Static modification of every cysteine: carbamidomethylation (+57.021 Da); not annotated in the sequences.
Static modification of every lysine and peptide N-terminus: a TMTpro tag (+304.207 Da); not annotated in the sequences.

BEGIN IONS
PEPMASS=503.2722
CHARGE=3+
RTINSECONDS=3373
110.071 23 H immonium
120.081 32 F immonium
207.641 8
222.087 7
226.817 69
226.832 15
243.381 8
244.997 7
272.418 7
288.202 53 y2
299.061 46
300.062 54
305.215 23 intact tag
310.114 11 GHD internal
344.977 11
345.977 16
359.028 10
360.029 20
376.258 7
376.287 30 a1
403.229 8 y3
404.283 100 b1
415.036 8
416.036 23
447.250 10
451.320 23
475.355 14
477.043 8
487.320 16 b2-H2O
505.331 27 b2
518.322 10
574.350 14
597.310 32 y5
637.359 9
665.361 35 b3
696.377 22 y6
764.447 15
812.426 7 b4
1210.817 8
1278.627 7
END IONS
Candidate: VTCFVGHDIR
Posterior probability: 99%
Close rivals: none in contention
Modified residues: only the fixed ones
Chemical formula: C60[13C]7H107N17[15N]2O18S
Error: +0.7 ppm
Cleavages seen: 7 of 9
Neutral mass: 1506.795 Da
Order not fixed by the main ion series: G6-H7, I9-R10

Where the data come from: Protein digestion was performed with trypsin. Instrument of acquisition: Orbitrap Fusion Lumos.